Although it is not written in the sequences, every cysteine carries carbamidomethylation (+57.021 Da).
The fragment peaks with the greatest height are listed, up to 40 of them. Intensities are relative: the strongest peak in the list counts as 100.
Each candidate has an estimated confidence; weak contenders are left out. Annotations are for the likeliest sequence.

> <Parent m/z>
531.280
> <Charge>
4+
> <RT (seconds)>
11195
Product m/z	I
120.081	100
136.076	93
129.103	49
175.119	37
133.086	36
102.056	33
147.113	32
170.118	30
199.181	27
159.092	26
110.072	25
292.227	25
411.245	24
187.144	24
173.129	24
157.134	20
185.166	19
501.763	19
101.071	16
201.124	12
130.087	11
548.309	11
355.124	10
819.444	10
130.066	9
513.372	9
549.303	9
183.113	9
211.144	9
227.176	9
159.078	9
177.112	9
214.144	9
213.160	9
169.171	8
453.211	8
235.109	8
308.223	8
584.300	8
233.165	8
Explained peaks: 101.071 [a(1)], 102.056 [imm(E)], 110.072 [imm(H)], 136.076 [imm(Y)], 175.119 [y(1)], 355.124 [b(3)-NH3], 411.245 [y(3)], 453.211 [b(4)-H2O], 501.763 [y(8)-H2O++], 548.309 [y(4)], 584.300 [b(5)]
Possible sequences:
* QQDVIYELIQ(deam)TELHHVR: 50%
* QQDVIYELIQTELHHVR via the M+1 peak: 25%
* Q(deam)QDVIYELIQTELHHVR: 5%
Taxon: Homo sapiens
Precursor neutral mass: 2121.091 Da

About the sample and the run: The biological material was derived from Homo sapiens. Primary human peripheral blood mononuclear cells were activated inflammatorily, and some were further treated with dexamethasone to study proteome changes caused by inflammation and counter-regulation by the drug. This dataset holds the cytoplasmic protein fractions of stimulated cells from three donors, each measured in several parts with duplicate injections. Sample conditions: material: peripheral blood mononuclear cells; treatment: inflammatory stimulation; extract: cytoplasmic protein fraction; method: Q Exactive, shotgun LC-MS/MS. Protease for the digest: trypsin. Fragmented by HCD.